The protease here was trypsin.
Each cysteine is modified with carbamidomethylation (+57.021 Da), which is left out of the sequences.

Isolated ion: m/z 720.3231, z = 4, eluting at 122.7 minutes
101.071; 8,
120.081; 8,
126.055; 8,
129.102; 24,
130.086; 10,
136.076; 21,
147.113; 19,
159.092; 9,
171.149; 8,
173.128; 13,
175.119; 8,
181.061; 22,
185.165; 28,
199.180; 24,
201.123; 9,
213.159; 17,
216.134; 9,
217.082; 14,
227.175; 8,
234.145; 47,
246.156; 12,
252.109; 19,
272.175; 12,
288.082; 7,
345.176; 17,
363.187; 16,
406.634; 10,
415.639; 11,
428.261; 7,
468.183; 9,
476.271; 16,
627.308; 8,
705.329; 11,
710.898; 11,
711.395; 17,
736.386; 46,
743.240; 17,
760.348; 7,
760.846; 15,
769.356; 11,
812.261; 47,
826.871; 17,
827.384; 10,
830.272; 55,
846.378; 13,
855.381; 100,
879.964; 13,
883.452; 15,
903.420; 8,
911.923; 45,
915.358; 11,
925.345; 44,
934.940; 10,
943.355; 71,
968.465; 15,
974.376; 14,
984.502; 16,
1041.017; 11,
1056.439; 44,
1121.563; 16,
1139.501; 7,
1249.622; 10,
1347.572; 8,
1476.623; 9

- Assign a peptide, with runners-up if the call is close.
  * NHSECDSLLIGDQCGAHTFPYLESK - 99%

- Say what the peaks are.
  y1 147.113, y2 234.145, y3 363.187, y4 476.271, y6 736.386, y7 883.452, y8 984.502, y9 1121.563, y11 1249.622, y12²⁺ 705.329, y13²⁺ 769.356, y14²⁺ 826.871, y15²⁺ 855.381, y16²⁺ 911.923, y17²⁺ 968.465, b2 252.109, b4 468.183, b6 743.240, b7 830.272, b7²⁺ 415.639, b8 943.355, b9 1056.439, y1-H2O 129.102, y1-NH3 130.086, y2-H2O 216.134, y3-H2O 345.176, y13-H2O²⁺ 760.348, y13-NH3²⁺ 760.846, y15-H2O²⁺ 846.378, b7-H2O 812.261, b7-H2O²⁺ 406.634, b8-H2O 925.345, a8 915.358, int(SL-CO) 173.128, int(LL-CO) 199.180, int(SL) 201.123, int(SE) 217.082, int(LL) 227.175, immonium Q 101.071, immonium F 120.081, immonium Y 136.076

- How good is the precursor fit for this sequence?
  Using the theoretical m/z of 720.3247, one obtains an error of -2.3 ppm.

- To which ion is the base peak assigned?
  m/z 855.381 is assigned as y15²⁺, that is, the last 15 residues (GDQCGAHTFPYLESK), charge 2+.

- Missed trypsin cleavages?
  The peptide contains none.

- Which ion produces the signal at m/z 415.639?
  m/z 415.639 = b7²⁺; the first 7 residues (NHSECDS), charge 2+.